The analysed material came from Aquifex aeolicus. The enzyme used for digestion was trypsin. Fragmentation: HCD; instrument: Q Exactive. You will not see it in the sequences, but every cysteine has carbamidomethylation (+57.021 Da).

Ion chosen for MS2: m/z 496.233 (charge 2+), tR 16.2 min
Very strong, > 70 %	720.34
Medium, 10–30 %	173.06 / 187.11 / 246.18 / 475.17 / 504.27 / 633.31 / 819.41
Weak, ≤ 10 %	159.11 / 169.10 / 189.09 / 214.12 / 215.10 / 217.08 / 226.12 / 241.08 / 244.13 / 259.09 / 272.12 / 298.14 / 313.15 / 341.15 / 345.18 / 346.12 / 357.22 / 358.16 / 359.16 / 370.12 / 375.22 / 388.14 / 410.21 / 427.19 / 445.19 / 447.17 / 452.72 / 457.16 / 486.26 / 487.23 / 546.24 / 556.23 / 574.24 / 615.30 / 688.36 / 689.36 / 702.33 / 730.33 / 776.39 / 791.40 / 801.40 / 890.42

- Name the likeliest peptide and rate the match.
  GDVSEEEVK
Confidence: 0.99

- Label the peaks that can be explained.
  159.11 → int VS-CO
169.10 → int VS-H2O
173.06 → b2+
187.11 → int VS
189.09 → int SE-CO
215.10 → int DV
217.08 → int SE
241.08 → int EE-H2O
244.13 → a3+
246.18 → y2+
259.09 → int EE
272.12 → b3+
341.15 → b4-H2O+
346.12 → int SEE
357.22 → y3-H2O+
358.16 → int EEV
359.16 → b4+
370.12 → int EEE-H2O
375.22 → y3+
388.14 → int EEE
410.21 → y7++
445.19 → int VSEE
475.17 → int SEEE
486.26 → y4-H2O+
487.23 → p-H2O++
504.27 → y4+
615.30 → y5-H2O+
633.31 → y5+
702.33 → y6-H2O+
720.34 → y6+
801.40 → y7-H2O+
819.41 → y7+

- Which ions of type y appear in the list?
  y2, y3, y4, y5, y6 and y7.

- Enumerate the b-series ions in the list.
  b2, b3 and b4.

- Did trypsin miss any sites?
  No missed cleavages.